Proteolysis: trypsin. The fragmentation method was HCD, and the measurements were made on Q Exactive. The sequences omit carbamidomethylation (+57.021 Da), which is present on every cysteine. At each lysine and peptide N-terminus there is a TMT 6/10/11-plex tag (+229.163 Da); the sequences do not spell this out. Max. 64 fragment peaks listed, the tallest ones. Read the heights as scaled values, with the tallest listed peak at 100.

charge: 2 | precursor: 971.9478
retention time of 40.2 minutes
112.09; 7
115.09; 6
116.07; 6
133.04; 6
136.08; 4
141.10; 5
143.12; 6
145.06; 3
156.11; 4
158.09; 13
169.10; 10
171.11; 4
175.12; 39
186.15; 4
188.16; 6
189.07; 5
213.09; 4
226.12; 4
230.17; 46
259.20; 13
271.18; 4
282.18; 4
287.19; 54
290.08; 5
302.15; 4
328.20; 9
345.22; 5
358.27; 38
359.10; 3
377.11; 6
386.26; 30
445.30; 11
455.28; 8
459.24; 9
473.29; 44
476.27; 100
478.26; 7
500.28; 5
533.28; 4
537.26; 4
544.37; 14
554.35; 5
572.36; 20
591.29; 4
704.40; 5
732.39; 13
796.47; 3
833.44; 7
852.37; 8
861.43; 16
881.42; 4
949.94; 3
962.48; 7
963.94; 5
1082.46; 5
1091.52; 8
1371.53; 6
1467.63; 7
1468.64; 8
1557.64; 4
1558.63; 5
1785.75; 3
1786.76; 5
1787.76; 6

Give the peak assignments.
112.09 Imm-R-NH3, 133.04 Imm-C(cam), 143.12 internal GL-CO, 158.09 y1-NH3, 171.11 internal GL, 175.12 y1, 189.07 internal MG, 230.17 cleaved tag, 259.20 a1, 271.18 y2-NH3, 287.19 b1, 290.08 internal CE, 302.15 internal MGL, 328.20 y3-NH3, 345.22 y3, 358.27 a2, 359.10 internal CTD-H2O, 377.11 internal CTD, 386.26 b2, 445.30 a3, 455.28 b3-H2O, 459.24 y4-NH3, 473.29 b3, 476.27 y4, 544.37 a4, 554.35 b4-H2O, 572.36 b4, 591.29 y5, 704.40 a5, 732.39 b5, 833.44 a6, 852.37 y7, 861.43 b6, 962.48 b7, 1082.46 y9, 1091.52 b8, 1371.53 y11, 1467.63 b11, 1468.64 b11 M+1, 1557.64 y13, 1558.63 y13 M+1

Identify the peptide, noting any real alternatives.
GVSVCETECTDMGLR [99%]